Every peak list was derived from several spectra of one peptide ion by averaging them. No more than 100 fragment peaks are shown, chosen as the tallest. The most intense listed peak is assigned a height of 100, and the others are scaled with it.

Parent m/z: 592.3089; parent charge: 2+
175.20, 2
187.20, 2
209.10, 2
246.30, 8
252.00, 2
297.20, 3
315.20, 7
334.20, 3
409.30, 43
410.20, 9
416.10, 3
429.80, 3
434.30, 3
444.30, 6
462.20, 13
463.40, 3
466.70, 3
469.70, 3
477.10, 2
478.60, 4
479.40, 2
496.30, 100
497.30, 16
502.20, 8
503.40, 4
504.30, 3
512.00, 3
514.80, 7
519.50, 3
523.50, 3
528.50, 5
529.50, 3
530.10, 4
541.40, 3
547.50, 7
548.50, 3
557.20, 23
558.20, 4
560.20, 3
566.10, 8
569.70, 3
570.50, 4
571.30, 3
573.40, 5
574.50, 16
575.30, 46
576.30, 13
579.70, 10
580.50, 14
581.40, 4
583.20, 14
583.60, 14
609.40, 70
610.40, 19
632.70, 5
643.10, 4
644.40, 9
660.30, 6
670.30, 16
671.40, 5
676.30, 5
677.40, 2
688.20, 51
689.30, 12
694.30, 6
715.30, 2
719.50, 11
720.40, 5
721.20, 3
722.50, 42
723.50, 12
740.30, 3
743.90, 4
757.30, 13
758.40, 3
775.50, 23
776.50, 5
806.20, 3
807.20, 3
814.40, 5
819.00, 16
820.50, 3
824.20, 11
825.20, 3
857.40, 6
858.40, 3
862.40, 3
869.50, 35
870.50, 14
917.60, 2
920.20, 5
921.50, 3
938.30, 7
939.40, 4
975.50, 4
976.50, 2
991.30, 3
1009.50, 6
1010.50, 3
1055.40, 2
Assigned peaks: 175.20 -> y1, 246.30 -> y2, 409.30 -> y3, 496.30 -> y4, 609.40 -> y5, 722.50 -> y6, 869.50 -> y7, 315.20 -> b4, 462.20 -> b5, 575.30 -> b6, 775.50 -> b8, 1009.50 -> b10, 297.20 -> b4-H2O, 444.30 -> b5-H2O, 670.30 -> b7-H2O, 557.20 -> y10++ or b6-H2O, 583.60 -> precursor-H2O++, 410.20 -> y3 13C, 463.40 -> b5 13C, 497.30 -> y4 13C, 576.30 -> b6 13C, 610.40 -> y5 13C, 671.40 -> b7-H2O 13C, 723.50 -> y6 13C, 776.50 -> b8 13C, 870.50 -> y7 13C, 1010.50 -> b10 13C
Possible peptides: {"AGGEFLLSYAR": "99%"}
Formula: C54H82N14O16
Calculated mass: 1182.6033 Da
Explained intensity: 58%
Source protein: N-acylglucosamine 2-epimerase (Renbp, P51607)

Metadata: Organism of origin: Rattus norvegicus. Fragmentation technique: CID. Fragment tolerance: 0.5 m/z.